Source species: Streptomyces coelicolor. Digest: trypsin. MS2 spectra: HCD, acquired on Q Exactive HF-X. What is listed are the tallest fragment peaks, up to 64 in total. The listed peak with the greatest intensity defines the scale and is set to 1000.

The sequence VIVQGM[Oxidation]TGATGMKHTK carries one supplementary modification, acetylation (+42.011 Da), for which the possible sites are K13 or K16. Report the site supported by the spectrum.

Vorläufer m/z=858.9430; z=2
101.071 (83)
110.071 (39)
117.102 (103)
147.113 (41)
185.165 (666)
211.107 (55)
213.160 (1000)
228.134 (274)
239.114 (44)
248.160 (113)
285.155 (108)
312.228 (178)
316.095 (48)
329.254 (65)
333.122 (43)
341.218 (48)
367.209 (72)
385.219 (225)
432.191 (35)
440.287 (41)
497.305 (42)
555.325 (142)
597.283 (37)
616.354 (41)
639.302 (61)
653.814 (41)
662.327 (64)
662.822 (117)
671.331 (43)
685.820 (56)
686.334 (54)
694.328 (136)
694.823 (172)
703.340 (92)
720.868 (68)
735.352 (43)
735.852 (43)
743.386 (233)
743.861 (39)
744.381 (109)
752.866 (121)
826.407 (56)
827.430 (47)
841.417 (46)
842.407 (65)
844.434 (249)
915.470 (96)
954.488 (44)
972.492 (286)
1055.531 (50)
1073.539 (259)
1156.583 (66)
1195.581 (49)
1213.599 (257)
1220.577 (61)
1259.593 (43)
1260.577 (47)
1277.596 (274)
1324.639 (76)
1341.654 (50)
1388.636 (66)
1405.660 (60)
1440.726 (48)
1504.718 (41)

Result: site K13, VIVQGM[Oxidation]TGATGMK[Acetyl]HTK. Ion evidence (y1 at 147.113, y2 at 248.160 and y3 at 385.219) fits K13, not K16.

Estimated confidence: 0.99
Peak annotations:
| m/z | ion |
|---|---|
| 101.071 | imm(Q) |
| 110.071 | imm(H) |
| 147.113 | y1 |
| 185.165 | a2 |
| 213.160 | b2 |
| 228.134 | VQ internal |
| 239.114 | HT internal |
| 248.160 | y2 |
| 285.155 | VQG internal |
| 312.228 | b3 |
| 333.122 | QGM[Oxidation] internal |
| 341.218 | IVQ internal |
| 367.209 | y3-H2O |
| 385.219 | y3 |
| 432.191 | VQGM[Oxidation] internal |
| 440.287 | b4 |
| 497.305 | b5 |
| 555.325 | y4 |
| 639.302 | y12²⁺ |
| 694.328 | y13-H2O²⁺ |
| 694.823 | y13-NH3²⁺ |
| 720.868 | y14-CH4SO²⁺ |
| 743.386 | y6 |
| 743.861 | y14-H2O²⁺ |
| 752.866 | y14²⁺ |
| 844.434 | y7 |
| 915.470 | y8 |
| 954.488 | y9-H2O |
| 972.492 | y9 |
| 1055.531 | y10-H2O |
| 1073.539 | y10 |
| 1156.583 | y11-CH4SO |
| 1213.599 | y12-CH4SO |
| 1220.577 | y11 |
| 1259.593 | y12-H2O |
| 1260.577 | y12-NH3 |
| 1277.596 | y12 |
| 1341.654 | y13-CH4SO |
| 1388.636 | y13-NH3 |
| 1405.660 | y13 |
| 1440.726 | y14-CH4SO |
| 1504.718 | y14 |